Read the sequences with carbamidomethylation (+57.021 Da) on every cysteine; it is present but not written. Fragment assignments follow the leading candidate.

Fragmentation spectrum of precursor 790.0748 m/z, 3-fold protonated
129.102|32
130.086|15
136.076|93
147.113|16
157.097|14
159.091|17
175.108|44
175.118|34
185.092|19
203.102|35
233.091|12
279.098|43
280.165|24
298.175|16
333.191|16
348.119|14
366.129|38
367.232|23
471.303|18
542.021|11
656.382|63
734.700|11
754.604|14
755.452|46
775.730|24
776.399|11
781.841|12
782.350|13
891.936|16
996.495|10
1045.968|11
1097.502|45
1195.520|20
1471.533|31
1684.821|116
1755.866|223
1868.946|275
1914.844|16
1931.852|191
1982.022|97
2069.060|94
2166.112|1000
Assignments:
ion	m/z
y1	175.12
y4	471.30
y6	656.38
y7	755.45
y15	1684.82
y16	1755.87
y17	1868.95
y18	1982.02
y19	2069.06
y20	2166.11
b2	203.10
b2-H2O	185.09
a2	175.11
int. VG-CO	129.10
int. VG	157.10
int. PSI-H2O	280.17
int. PSI	298.18
Imm-Y	136.08
Proposed peptides:
1. TTPSIIAYTQDGETLVGQPAKR plus a sodium ion in place of a proton (+21.982 Da), site not determined: possible, 40%

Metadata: Proteolysis was carried out with trypsin. Analysis was carried out on Orbitrap Fusion Lumos. These are deconvoluted peaks, so an ion of higher charge, the precursor included, can appear at its 1+ m/z.